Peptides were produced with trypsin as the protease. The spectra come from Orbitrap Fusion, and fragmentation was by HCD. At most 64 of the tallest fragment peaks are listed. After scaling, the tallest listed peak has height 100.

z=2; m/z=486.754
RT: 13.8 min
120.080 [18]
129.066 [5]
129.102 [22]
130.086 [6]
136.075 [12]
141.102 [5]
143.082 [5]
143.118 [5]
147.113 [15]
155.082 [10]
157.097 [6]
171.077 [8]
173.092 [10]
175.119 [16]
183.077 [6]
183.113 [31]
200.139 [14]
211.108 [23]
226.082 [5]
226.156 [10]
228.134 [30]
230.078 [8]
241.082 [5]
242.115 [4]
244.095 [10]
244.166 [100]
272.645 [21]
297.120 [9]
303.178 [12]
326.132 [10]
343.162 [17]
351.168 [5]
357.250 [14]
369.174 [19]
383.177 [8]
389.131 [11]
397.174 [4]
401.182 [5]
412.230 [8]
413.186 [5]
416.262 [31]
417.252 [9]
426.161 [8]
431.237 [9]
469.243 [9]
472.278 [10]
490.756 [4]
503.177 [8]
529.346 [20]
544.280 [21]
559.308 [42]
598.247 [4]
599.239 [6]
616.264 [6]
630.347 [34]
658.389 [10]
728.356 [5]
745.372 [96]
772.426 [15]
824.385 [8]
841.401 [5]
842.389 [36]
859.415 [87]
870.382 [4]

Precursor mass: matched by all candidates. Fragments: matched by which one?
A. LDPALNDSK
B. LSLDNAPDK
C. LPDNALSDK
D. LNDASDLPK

D, that is, LNDASDLPK.

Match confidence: confident, 99%
Identified fragments:
- y2, 244.166
- y7, 745.372
- y8, 859.415
- y5, 559.308
- y8-NH3, 842.389
- y6, 630.347
- b2, 228.134
- b2-NH3, 211.108
- y1-H2O, 129.102
- b3, 343.162
- y1, 147.113
- y3, 357.250
- a2, 200.139
- int(DASD), 389.131
- b3-NH3, 326.132
- y2-H2O, 226.156
- y4, 472.278
- int(ND), 230.078
- y1-NH3, 130.086
- y8-H2O, 841.401
- b6-H2O, 598.247
- b4-NH3, 397.174